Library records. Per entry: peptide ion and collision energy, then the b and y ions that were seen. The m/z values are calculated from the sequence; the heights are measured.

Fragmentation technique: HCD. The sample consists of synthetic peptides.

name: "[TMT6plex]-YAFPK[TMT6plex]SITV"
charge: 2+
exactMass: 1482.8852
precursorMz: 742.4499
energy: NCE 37
mz_array: [219.134,393.234,437.284,464.271,533.328,576.845,611.339,633.387,683.910,708.392,776.508,873.561,1020.629,1091.666]
intensity_array: [70,879,60,999,320,739,929,440,260,20,60,829,170,180]
label: ["y2+","b1+","y6++","b2+","b5++","b6++","b3+","b7++","b8++","b4+","y5+","y6+","y7+","y8+"]

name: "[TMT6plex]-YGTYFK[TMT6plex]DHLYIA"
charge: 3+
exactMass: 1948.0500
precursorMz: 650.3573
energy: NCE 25
mz_array: [203.139,366.202,609.850,618.353,667.363,735.893,792.435,873.966]
intensity_array: [200,133,200,67,866,999,533,200]
label: ["y2+","y3+","b6++","y8++","b7++","b8++","b9++","b10++"]

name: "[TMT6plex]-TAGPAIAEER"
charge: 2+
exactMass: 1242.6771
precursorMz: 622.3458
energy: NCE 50
mz_array: [175.119,304.162,331.218,402.255,433.204,459.276,504.241,556.329,617.325,627.366,688.362,740.450,785.415,811.488,842.437,913.474]
intensity_array: [999,649,430,290,50,739,90,100,50,699,20,120,50,30,50,40]
label: ["y1+","y2+","b1+","b2+","y3+","b3+","y4+","b4+","y5+","b5+","y6+","b6+","y7+","b7+","y8+","y9+"]

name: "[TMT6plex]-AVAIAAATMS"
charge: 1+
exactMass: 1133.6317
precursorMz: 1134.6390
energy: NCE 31
mz_array: [237.090,301.207,400.276,471.313,584.397,655.434,726.471,797.508,898.556,1029.596]
intensity_array: [10,260,450,999,869,899,749,519,290,40]
label: ["y2+","b1+","b2+","b3+","b4+","b5+","b6+","b7+","b8+","b9+"]

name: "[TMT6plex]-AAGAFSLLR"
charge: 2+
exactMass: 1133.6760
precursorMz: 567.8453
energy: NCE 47
mz_array: [175.119,288.203,301.207,372.244,401.287,429.266,488.319,500.303,635.388,647.371,706.425,734.403,763.446,834.483,847.488]
intensity_array: [999,80,300,130,40,210,30,450,20,250,80,230,30,50,20]
label: ["y1+","y2+","b1+","b2+","y3+","b3+","y4+","b4+","y5+","b5+","y6+","b6+","y7+","y8+","b7+"]

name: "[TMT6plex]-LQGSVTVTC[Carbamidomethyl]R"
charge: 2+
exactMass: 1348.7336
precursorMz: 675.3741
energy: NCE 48
mz_array: [175.119,335.150,343.254,368.195,436.197,471.313,528.334,535.266,615.366,636.313,714.435,735.382,815.482,822.414,879.435,914.551,1007.494]
intensity_array: [909,210,779,40,160,430,370,120,999,110,470,50,270,50,80,20,90]
label: ["y1+","y2+","b1+","y6++","y3+","b2+","b3+","y4+","b4+","y5+","b5+","y6+","b6+","y7+","y8+","b7+","y9+"]

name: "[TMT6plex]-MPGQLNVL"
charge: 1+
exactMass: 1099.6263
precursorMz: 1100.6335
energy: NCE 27
mz_array: [361.211,458.263,515.285,643.344,740.430,756.428,870.471,969.539]
intensity_array: [480,20,50,250,999,270,300,440]
label: ["b1+","b2+","b3+","b4+","y7+","b5+","b6+","b7+"]

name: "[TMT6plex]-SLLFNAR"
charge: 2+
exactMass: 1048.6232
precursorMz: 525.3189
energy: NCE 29
mz_array: [175.119,246.156,317.202,360.199,430.286,507.267,543.370,620.352,690.439,733.436,804.482,875.519]
intensity_array: [919,80,290,70,360,150,999,240,619,270,649,500]
label: ["y1+","y2+","b1+","y3+","b2+","y4+","b3+","y5+","b4+","y6+","b5+","b6+"]

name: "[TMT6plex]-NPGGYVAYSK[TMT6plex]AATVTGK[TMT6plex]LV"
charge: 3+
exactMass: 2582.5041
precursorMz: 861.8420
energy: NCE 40
mz_array: [231.170,344.213,441.266,498.287,555.309,588.428,645.450,718.372,723.476,746.497,748.419,766.992,783.938,817.441,819.456,845.566,869.980,884.043,888.478,919.514,946.613,998.549,1017.651,1043.619,1051.541,1088.688,1120.656,1138.573,1532.978]
intensity_array: [110,999,50,60,110,40,140,210,30,220,110,70,90,140,80,100,60,70,120,30,110,30,100,30,70,120,90,60,30]
label: ["y2+","b1+","b2+","b3+","b4+","y3+","y4+","b5+","y10++","y5+","b10++","y11++","b11++","b6+","b12++","y6+","b13++","y13++","b7+","b14++","y7+","b16++","y8+","y16++","b8+","y9+","y18++","b9+","y11+"]